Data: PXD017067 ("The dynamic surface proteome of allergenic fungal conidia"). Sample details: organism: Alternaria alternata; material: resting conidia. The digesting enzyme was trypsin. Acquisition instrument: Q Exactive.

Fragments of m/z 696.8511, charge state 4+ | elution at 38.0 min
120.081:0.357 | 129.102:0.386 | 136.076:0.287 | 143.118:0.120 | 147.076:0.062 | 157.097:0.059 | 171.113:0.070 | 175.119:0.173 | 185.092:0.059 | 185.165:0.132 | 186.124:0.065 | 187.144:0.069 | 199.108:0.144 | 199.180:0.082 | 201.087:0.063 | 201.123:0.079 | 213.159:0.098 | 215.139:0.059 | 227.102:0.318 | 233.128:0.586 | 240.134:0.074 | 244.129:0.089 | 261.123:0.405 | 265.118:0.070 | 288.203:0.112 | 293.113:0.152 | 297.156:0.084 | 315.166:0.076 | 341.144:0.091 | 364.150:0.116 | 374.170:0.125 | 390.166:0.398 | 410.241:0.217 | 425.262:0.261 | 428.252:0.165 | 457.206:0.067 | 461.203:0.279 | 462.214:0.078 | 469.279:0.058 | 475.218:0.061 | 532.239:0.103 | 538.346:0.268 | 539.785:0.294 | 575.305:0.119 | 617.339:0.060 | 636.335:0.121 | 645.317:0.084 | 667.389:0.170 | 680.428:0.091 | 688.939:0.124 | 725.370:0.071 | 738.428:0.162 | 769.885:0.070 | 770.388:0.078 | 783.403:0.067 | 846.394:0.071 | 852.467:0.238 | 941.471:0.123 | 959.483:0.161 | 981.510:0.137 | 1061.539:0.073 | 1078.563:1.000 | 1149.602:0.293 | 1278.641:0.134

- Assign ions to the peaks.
  175.12,y_1
288.20,y_2
425.26,y_3
538.35,y_4
667.39,y_5
738.43,y_6
852.47,y_7
981.51,y_8
1078.56,y_9
539.79,y_9^2
1149.60,y_10
575.31,y_10^2
1278.64,y_11
769.89,y_13^2
315.17,b_3
428.25,b_4
959.48,b_9
1061.54,y_9-NH3
297.16,b_3-H2O
410.24,b_4-H2O
636.34,b_6-H2O
783.40,b_7-H2O
941.47,b_9-H2O
143.12,int(GI-CO)
157.10,int(SP-CO)
171.11,int(GI)
185.09,int(SP)
186.12,int(GK)
199.11,int(PE-CO)
201.09,int(EA)
201.12,int(IS)
227.10,int(PE)
233.13,int(PY-CO)
261.12,int(PY)
265.12,int(YE-CO)
293.11,int(YE)
341.14,int(PEN)
364.15,int(YEA)
374.17,int(PEF)
390.17,int(PYE)
461.20,int(PYEA)
475.22,int(PEFT)
532.24,int(PEFTG)
120.08,imm(F)
136.08,imm(Y)
770.39,y_13^2 13C

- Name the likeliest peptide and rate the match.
  EGKIPEFTGISSPYEAPENAEIHIR, 99%

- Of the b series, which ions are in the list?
  b3, b4 and b9.